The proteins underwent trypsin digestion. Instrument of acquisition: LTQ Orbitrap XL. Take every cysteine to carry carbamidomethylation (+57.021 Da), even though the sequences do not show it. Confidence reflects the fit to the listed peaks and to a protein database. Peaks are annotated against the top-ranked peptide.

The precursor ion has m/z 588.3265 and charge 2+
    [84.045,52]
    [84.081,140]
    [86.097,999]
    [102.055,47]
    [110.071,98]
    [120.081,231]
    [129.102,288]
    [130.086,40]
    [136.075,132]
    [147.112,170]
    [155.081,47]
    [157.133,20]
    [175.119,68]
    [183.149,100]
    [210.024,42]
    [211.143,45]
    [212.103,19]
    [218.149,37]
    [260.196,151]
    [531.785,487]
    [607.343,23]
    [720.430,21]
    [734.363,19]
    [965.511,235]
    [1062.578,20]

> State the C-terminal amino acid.
That is lysine (K).

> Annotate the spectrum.
y1 147.112, y2 260.196, y5 607.343, y6 720.430, y9 965.511, y10++ 531.785, b2 211.143, y1-H2O 129.102, y1-NH3 130.086, a2 183.149, int PG 155.081, int PGG 212.103, imm(E-H2O) 84.045, imm(K-NH3) 84.081, imm(L/I) 86.097, imm(E) 102.055, imm(F) 120.081

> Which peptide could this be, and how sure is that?
#1 LPGGMIAFELK (prob. 0.85)
#2 LPGGMLAFELK (prob. 0.15)
These differ only by I and L, which have the same mass.

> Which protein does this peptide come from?
L-methionine gamma-lyase (mdeA, Q88NA4), residues 309 to 319.

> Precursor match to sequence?
The error is -3.0 ppm relative to the theoretical m/z of 588.3283.

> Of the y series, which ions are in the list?
y1, y2, y5, y6, y9 and y10.

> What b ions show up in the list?
b2.